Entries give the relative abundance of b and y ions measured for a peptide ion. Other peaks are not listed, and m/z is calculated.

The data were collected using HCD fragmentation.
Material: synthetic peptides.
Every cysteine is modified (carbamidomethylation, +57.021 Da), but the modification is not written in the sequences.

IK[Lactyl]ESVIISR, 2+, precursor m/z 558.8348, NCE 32
175.12=31 [y1];
262.15=7 [y2];
314.21=35 [b2];
375.24=14 [y3];
443.25=13 [b3];
471.78=1 [b8^2];
488.32=17 [y4];
502.29=23 [y8^2];
587.39=4 [y5];
629.35=2 [b5];
674.42=43 [y6];
803.46=100 [y7];
1003.58=16 [y8]

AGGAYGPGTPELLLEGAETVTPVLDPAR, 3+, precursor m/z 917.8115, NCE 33
129.07=5 [b2];
172.11=1 [y3^2];
175.12=11 [y1];
186.09=8 [b3];
257.12=8 [b4];
343.21=100 [y3];
384.22=8 [y7^2];
420.19=9 [b5];
434.75=3 [y8^2];
458.24=9 [y4];
477.21=8 [b6];
484.28=1 [y9^2];
571.32=10 [y5];
574.26=1 [b7];
631.28=2 [b8];
670.39=5 [y6];
732.33=21 [b9];
767.44=83 [y7];
868.49=75 [y8];
958.43=8 [b11];
967.56=29 [y9];
1068.60=30 [y10];
1071.51=16 [b12];
1184.59=20 [b13];
1197.65=18 [y11];
1268.68=4 [y12];
1283.67=2 [y25^2];
1297.68=6 [b14];
1325.71=15 [y13];
1426.72=3 [b15];
1454.75=8 [y14];
1483.74=2 [b16];
1554.78=1 [b17];
1567.83=3 [y15]

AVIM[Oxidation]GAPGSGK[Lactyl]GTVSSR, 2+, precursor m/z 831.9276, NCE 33
171.11=5 [b2];
175.12=2 [y1];
262.15=1 [y2];
284.20=7 [b3];
349.18=4 [y3];
431.23=2 [b4];
432.23=1 [y8^2];
448.25=2 [y4];
488.25=3 [b5];
549.30=1 [y5];
552.79=11 [y11^2];
559.29=3 [b6];
588.30=1 [y12^2];
606.32=5 [y6];
713.37=1 [b8];
806.44=1 [y7];
863.46=4 [y8];
950.49=3 [y9];
1007.51=5 [y10];
1057.53=1 [b11];
1104.56=100 [y11];
1175.60=5 [y12];
1215.60=1 [b13];
1232.62=23 [y13];
1379.66=4 [y14];
1492.74=1 [y15]

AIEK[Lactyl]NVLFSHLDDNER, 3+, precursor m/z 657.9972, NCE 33
175.12=26 [y1];
185.13=51 [b2];
304.16=3 [y2];
314.17=6 [b3];
381.17=2 [y6^2];
418.20=45 [y3];
449.70=32 [y7^2];
493.22=30 [y8^2];
514.29=4 [b4];
533.23=33 [y4];
566.75=32 [y9^2];
623.30=53 [y10^2];
628.33=2 [b5];
648.26=52 [y5];
672.83=16 [y11^2];
727.40=4 [b6];
729.85=35 [y12^2];
761.34=61 [y6];
829.91=22 [y13^2];
894.43=28 [y14^2];
898.40=46 [y7];
985.43=98 [y8];
1132.50=100 [y9];
1245.59=65 [y10];
1344.65=15 [y11];
1458.70=17 [y12]

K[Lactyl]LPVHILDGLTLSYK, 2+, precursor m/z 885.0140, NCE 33
147.11=8 [y1];
314.21=3 [b2];
1009.56=4 [y9];
1158.69=58 [b10];
1259.74=100 [b11];
1372.82=18 [b12];
1459.85=18 [b13]

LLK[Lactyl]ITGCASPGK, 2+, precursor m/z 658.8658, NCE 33
147.11=20 [y1];
204.13=10 [y2];
227.18=14 [b2];
301.19=100 [y3];
388.22=26 [y4];
427.29=82 [b3];
459.26=8 [y5];
540.38=4 [b4];
676.31=7 [y7];
777.36=3 [y8]

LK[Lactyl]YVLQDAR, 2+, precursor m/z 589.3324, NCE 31
175.12=39 [y1];
245.12=1 [y4^2];
246.16=40 [y2];
301.67=1 [y5^2];
314.21=47 [b2];
361.18=7 [y3];
432.73=1 [y7^2];
477.27=19 [b3];
489.24=11 [y4];
576.34=5 [b4];
602.33=26 [y5];
689.42=2 [b5];
701.39=33 [y6];
864.46=100 [y7];
1064.57=3 [y8]